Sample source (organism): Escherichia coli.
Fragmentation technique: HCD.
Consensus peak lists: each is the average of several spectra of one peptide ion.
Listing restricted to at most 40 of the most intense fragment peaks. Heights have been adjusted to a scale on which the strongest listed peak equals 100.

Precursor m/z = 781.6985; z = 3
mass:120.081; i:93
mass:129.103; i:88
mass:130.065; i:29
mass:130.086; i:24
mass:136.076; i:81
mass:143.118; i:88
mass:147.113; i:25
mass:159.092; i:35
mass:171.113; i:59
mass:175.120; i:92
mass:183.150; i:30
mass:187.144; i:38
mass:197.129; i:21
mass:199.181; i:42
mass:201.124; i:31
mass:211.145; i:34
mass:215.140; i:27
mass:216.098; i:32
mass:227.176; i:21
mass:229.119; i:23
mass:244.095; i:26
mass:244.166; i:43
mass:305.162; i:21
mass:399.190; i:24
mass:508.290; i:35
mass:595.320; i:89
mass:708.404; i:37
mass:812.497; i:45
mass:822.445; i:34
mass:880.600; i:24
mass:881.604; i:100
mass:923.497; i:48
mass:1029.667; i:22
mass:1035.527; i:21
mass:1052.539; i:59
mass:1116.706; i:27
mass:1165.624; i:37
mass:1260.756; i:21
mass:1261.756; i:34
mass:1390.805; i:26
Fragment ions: y1 175.120; y4 508.290; y5 595.320; y6 708.404; y7 822.445; y8 923.497; y9 1052.539; y10 1165.624; y2-NH3 305.162; imm F 120.081; imm W 159.092
Putative peptide: M[Oxidation]KDEEWN[Deamidated]DIIETNLSSVFR (confidence 0.90)
Mods: oxidation on M1 and deamidation on N7; Chemical formula: C101H155N25O37S; Monoisotopic mass: 2342.0736 Da; Share of listed intensity explained: 34%; Protein's organism: Escherichia coli; Order taken from the database: M1-I9, S16-F18